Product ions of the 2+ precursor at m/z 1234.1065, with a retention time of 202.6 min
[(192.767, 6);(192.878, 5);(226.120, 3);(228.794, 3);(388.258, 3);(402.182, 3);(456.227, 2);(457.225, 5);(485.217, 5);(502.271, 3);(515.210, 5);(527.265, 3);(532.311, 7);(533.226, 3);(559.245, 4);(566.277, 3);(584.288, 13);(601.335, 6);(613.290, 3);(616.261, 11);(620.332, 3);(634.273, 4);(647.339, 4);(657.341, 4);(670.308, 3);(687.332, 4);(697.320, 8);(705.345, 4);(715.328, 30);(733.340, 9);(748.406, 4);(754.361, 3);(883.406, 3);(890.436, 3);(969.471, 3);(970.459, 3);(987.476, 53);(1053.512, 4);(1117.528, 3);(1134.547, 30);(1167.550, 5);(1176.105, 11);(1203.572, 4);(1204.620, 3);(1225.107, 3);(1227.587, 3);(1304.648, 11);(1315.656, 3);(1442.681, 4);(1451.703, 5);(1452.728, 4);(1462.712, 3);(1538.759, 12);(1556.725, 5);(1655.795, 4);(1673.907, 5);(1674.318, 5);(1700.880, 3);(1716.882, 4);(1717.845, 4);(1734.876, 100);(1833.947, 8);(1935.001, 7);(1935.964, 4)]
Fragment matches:
| m/z | ion |
|---|---|
| 388.258 | y3 |
| 402.182 | b5 |
| 502.271 | PVSFA internal |
| 515.210 | b6-H2O |
| 532.311 | y5 |
| 533.226 | b6 |
| 601.335 | PVSFAV internal |
| 616.261 | b7-H2O |
| 634.273 | b7 |
| 647.339 | y6 |
| 705.345 | a8 |
| 715.328 | b8-H2O |
| 733.340 | b8 |
| 969.471 | y9-H2O |
| 970.459 | y9-NH3 |
| 987.476 | y9 |
| 1053.512 | y20-NH3^2+ |
| 1117.528 | y10-NH3 |
| 1134.547 | y10 |
| 1225.107 | p-H2O^2+ |
| 1304.648 | y12 |
| 1315.656 | b14-H2O |
| 1538.759 | y14 |
| 1716.882 | y16-H2O |
| 1717.845 | y16-NH3 |
| 1734.876 | y16 |
| 1833.947 | y17 |
| 1935.001 | y18 |
Hits:
  GVGMGMTVPVSFAVFPNEDGSLQK, very high
PTMs: none
Molecular formula: C109H171N27O34S2
Share of listed intensity explained: 69%
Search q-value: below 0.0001
Source protein: Heme-binding protein 1 (Hebp1, A0A140T8J4)
Taxon: Mus musculus
Looks chimeric with: LNKPFLFDTKPLIVQYEVNFQNGIEC[Carbamidomethyl]GGAYVK (3+, m/z 1234.64): y7 754.361, y8 883.406, y11 1167.550, y13 1442.681, y14 1556.725, y15 1655.795

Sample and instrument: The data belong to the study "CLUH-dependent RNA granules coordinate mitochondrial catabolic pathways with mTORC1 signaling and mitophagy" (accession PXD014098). Organism of origin: Mus musculus. The proteins were cleaved with trypsin. Measured on Q Exactive (HCD).